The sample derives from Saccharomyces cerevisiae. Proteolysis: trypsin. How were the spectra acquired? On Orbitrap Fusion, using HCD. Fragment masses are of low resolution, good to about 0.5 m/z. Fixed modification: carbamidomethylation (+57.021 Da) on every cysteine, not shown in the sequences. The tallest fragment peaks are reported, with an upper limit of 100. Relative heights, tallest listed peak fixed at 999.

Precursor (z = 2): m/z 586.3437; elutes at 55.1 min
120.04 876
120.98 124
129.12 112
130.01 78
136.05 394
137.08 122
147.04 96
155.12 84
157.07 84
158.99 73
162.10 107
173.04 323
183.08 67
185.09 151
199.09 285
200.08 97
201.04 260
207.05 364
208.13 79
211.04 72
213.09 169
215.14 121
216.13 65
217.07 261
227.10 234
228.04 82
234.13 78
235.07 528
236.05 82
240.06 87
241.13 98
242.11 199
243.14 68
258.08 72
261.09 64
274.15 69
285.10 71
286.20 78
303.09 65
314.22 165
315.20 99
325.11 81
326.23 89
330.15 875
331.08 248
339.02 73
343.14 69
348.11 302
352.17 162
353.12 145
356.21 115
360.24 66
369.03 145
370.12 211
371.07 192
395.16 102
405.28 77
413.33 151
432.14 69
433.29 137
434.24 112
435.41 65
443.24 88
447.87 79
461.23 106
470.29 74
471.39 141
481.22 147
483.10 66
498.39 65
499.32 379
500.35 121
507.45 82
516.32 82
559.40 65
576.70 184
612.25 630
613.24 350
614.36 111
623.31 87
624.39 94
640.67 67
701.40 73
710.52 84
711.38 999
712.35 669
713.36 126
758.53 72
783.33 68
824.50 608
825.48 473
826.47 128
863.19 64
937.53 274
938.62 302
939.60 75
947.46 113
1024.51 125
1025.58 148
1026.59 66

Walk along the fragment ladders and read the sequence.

The neutral mass calculated from the precursor m/z 586.3437 and charge 2+ is 1170.673 Da.

y ladder (C-terminus first), start = water + proton (19.018):
y 155.12: +136.10 = residues not identified by this step
y 242.11: +86.99 = S
y 370.12: +128.01 = K/Q
y 499.32: +129.20 = E
y 612.25: +112.93 = L/I
y 711.38: +99.13 = V
y 824.50: +113.12 = L/I
y 937.53: +113.03 = L/I
y 1024.51: +86.98 = S
Going from the last y ion to the whole peptide (MH+): 147.17 = F

b ladder (N-terminus first), start = proton (1.007):
b2 235.07: +234.06 = a gap that fits A + Y, or F + S, or H + P, or M(+15.99) + S (order open)
b3 348.11: +113.04 = L/I
b4 461.23: +113.12 = L/I

Combined: FSLLVLE(K/Q)S{136.10}. These steps give only the mass of each gap. Mass does not tell L from I, so L stands for either.

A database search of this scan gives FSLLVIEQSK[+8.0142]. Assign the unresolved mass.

K[+8.0142] weighs 136.109, for the gap of 136.10.
The peptide's calculated mass is 1170.674 Da.

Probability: 99%
Peak assignments: [(711.38, "y6"), (330.15, "b3-H2O"), (612.25, "y5"), (824.50, "y7"), (235.07, "b2"), (499.32, "y4"), (207.05, "a2"), (348.11, "b3"), (937.53, "y8"), (217.07, "b2-H2O"), (370.12, "y3"), (242.11, "y2"), (352.17, "y3-H2O"), (481.22, "y4-H2O"), (433.29, "a4"), (1024.51, "y9"), (500.35, "y4 13C"), (356.21, "y6++"), (461.23, "b4"), (443.24, "b4-H2O"), (155.12, "y1")]